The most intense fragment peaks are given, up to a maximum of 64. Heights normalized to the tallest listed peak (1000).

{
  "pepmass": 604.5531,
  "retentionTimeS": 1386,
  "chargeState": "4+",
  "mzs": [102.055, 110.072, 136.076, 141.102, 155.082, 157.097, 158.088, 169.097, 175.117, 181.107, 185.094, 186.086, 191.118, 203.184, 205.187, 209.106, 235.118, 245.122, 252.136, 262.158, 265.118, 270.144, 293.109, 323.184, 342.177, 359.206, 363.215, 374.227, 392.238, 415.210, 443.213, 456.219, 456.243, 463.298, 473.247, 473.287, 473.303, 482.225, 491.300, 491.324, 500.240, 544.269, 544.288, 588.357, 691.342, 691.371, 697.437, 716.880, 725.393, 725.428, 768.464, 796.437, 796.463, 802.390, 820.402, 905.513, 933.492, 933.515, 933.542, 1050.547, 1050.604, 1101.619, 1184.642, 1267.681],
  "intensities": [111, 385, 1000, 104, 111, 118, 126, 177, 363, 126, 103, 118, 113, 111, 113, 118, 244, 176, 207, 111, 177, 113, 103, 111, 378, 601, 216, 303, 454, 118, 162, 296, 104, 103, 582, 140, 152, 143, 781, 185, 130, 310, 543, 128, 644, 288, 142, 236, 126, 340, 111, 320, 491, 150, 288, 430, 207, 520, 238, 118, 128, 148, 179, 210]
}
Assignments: y1 +R (175.12), y3 +PS (359.21), y4 +N (473.25), y5 +A (544.29), y6 +F (691.34), y7 +E (820.40), b1 +[iTRAQ8plex]-S (392.24), b3 +VP (588.36), b4 +H (725.43), b4^2 (363.22), b5 +A (796.46), b6 +H (933.52), b8 +PA (1101.62), b11^2 +TTE (716.88), y2-17 (245.12), y3-17 (342.18), y4-17 (456.22), y7-18 (802.39), b2-18 (473.30), b9-18 (1184.64), a5 (768.46), internal-PA-28 (141.10), internal-PS-28 (157.10), internal-PA (169.10), internal-HA-28 (181.11), internal-PS (185.09), internal-AN (186.09), internal-HA (209.11), internal-PH (235.12), internal-PAT-18 (252.14), internal-PAT (270.14), internal-PHAH (443.21), immonium E (102.06), immonium H (110.07), immonium Y (136.08)
Top hit: [iTRAQ8plex]-SVPHAHPATTEYEFANPSR
Assignment confidence: 99%
Lower-ranked matches: none found
Calculated monoisotopic mass: 2414.1922 Da
Mass error: -3.7 ppm
Explained intensity: 64%
Bond coverage: 13 of 18
Taxon: Felis catus
Residues the ladder does not order: V2-P3, P7-A8, T9-E11, P17-S18

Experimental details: The specimen is from Felis catus. Recorded for this sample: time: 7 days post-infection. Proteins were cut into peptides with trypsin. Instrument used: TripleTOF 5600.